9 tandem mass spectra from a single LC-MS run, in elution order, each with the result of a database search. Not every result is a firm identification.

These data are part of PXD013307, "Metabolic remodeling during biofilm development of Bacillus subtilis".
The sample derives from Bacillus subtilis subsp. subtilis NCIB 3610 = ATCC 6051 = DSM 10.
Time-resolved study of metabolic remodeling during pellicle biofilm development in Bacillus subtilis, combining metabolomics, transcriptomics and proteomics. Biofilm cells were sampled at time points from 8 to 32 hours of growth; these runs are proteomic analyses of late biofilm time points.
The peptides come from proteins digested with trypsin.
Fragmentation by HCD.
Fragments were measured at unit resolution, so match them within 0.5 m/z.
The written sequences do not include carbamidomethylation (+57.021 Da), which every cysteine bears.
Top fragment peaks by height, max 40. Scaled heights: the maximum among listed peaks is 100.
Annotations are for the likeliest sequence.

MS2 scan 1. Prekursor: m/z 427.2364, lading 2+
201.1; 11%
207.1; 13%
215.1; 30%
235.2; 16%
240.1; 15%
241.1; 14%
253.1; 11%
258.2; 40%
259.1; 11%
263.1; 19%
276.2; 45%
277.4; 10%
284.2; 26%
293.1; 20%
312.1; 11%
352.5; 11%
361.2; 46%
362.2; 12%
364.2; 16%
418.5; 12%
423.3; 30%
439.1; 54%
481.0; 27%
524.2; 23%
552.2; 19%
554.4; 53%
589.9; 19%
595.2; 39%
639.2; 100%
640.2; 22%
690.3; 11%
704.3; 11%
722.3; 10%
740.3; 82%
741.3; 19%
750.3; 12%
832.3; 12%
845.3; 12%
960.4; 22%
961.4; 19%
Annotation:
b2+: 215.1
y2+: 276.2
b3-H2O+: 284.2
y3+: 439.1
y4+: 552.2
y5+: 639.2
y5+ isotope: 640.2
y6+: 740.3
y6+ isotope: 741.3
Peptide candidates:
* LTSLYEK: 0.95

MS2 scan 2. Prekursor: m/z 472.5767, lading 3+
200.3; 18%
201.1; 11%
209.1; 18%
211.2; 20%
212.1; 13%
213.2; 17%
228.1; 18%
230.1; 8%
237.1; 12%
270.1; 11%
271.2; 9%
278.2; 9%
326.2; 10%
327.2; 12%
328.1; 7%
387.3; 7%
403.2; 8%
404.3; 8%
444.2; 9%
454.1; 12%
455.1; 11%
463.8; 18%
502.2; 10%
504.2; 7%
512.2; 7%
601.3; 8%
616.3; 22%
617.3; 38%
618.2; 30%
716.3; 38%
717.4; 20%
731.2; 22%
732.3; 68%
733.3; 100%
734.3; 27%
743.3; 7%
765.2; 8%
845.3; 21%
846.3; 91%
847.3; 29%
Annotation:
a2+: 209.1
b2+: 237.1
y2+: 278.2
b6++: 326.2
b9++: 512.2
y6+: 765.2
Peptide candidates:
* HVIGMITDRDMK: 0.35

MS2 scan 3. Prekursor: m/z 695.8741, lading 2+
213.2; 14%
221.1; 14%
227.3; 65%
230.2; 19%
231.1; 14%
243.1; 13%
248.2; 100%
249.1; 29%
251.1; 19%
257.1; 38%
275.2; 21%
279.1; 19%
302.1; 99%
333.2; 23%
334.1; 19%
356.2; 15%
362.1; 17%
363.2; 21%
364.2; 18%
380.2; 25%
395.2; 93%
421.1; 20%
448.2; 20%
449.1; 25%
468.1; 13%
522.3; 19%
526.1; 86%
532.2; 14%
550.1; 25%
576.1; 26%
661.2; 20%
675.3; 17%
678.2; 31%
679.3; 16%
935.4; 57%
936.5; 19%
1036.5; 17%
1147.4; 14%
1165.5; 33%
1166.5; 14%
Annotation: nothing assigned
Peptide candidates: unassigned

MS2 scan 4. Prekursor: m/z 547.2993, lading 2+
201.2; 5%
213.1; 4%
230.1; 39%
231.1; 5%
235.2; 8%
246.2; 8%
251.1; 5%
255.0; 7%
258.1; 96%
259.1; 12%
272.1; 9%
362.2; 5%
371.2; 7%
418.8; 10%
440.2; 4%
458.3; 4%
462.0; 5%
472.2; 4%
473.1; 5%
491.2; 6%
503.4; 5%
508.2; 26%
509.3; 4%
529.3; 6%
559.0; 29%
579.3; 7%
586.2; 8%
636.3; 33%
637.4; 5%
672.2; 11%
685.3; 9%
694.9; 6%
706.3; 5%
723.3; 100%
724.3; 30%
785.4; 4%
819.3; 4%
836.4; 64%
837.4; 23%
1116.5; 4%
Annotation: nothing assigned
Peptide candidates: none found

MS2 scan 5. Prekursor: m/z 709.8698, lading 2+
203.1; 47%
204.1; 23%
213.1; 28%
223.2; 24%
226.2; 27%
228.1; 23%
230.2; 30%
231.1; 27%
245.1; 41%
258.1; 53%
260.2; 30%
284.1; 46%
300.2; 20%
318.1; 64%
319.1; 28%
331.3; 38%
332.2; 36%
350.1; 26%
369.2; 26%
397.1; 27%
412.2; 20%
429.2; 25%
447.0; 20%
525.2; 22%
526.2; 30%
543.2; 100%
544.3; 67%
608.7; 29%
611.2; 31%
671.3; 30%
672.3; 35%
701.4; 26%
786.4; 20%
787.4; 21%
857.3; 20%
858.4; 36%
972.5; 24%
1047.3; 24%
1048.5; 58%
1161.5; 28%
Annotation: nothing assigned
Peptide candidates: no reliable match

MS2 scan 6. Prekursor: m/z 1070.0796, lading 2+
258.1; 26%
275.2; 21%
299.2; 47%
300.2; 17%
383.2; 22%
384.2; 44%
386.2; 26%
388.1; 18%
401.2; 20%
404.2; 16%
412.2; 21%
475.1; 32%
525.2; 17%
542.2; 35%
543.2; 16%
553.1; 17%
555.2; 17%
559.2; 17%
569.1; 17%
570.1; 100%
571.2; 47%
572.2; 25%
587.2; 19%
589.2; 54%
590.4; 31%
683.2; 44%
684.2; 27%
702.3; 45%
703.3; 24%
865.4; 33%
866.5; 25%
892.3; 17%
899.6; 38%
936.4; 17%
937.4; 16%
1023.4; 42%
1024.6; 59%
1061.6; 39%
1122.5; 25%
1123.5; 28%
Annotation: nothing assigned
Peptide candidates: unknown

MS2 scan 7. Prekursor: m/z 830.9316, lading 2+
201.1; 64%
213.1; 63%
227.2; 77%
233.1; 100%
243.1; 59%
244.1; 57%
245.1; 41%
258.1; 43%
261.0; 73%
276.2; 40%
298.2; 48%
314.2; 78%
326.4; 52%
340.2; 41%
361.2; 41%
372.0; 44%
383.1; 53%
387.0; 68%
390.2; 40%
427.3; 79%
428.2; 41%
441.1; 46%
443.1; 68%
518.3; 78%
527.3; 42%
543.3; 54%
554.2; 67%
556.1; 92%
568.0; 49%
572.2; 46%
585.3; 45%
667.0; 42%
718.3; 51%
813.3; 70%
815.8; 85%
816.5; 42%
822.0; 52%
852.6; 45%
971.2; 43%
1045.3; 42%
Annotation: nothing assigned
Peptide candidates: unknown

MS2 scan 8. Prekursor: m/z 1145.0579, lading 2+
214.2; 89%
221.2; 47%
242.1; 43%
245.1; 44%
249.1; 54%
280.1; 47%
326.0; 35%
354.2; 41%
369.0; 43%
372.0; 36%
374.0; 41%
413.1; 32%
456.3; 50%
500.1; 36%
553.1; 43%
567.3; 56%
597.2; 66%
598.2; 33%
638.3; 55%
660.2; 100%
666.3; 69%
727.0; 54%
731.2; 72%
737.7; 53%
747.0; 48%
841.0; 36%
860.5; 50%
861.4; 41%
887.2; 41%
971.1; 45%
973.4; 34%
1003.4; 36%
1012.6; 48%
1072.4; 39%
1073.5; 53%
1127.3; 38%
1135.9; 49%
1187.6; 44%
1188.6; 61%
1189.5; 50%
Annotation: nothing assigned
Peptide candidates: no confident match

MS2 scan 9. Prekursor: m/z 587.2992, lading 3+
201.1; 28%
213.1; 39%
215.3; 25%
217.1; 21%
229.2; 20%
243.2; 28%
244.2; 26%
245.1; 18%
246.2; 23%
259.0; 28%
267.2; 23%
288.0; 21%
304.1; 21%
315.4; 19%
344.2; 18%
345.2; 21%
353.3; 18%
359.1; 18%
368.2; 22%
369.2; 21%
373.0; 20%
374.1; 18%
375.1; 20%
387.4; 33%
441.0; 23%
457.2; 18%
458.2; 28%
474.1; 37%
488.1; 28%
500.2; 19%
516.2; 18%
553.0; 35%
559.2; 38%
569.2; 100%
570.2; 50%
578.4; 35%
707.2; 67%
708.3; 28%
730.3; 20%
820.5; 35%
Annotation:
y2+: 246.2
y3+: 375.1
b4+: 441.0
y5+: 559.2
b6+: 730.3
Peptide candidates:
* [Acetyl]-AAKQECWRELAEVK: 0.40